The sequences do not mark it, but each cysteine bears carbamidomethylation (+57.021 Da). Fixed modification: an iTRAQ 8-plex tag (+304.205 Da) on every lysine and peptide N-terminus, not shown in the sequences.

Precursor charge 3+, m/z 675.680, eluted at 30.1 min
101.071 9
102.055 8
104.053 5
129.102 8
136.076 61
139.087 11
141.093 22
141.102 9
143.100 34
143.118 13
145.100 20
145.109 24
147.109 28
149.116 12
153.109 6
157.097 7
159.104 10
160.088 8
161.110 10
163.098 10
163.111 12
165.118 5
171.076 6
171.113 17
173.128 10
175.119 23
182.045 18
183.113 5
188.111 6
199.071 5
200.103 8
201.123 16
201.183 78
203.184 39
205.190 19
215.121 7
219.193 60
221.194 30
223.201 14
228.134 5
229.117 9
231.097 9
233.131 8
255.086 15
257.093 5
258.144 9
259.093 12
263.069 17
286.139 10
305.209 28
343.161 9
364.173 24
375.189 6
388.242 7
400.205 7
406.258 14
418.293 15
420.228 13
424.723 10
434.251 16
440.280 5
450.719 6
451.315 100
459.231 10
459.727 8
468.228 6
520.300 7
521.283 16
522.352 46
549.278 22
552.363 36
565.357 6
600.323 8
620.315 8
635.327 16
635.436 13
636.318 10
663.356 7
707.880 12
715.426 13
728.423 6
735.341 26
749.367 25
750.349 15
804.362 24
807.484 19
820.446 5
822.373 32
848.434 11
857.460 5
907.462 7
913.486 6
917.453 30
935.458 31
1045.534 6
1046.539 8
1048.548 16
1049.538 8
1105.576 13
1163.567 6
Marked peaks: 451.315 y1+, 552.363 y2+, 715.426 y3+, 434.251 b1+, 549.278 b2+, 620.315 b3+, 735.341 b4+, 822.373 b5+, 935.458 b6+, 1048.548 b7+, 1163.567 b8+, 913.486 y5-CH4SO+, 804.362 b5-H2O+, 917.453 b6-H2O+, 406.258 a1+, 521.283 a2+, 907.462 a6+, 102.055 immonium E, 104.053 immonium M, 136.076 immonium Y, 305.209 cleaved tag
Top hit: EDADSLIDM[Oxidation]YTK - secure
Bonds covered: 11 of 11
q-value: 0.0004
Protein: Glutamyl-tRNA(Gln) amidotransferase subunit A (gatA, B0JSX3)
Species: Microcystis aeruginosa
Observed mass: 2024.018 Da
Stretches of unproven order: none

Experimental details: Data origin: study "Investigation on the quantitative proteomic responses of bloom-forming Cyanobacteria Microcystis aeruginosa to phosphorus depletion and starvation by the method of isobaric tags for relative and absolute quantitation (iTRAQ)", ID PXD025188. The sample was sourced from Microcystis aeruginosa. Recorded for this sample: strain: FACHB-905; material: cells; medium: BG-11 with varied phosphorus; time: 7 days; mixed conditions: phosphorus 5.4 mg/L (2 replicates), 0.054 mg/L (3 replicates), 0 mg/L (3 replicates); fraction: SCX fraction 5. The protein sample was treated with trypsin for digestion. Instrument and fragmentation method: Q Exactive HF, HCD.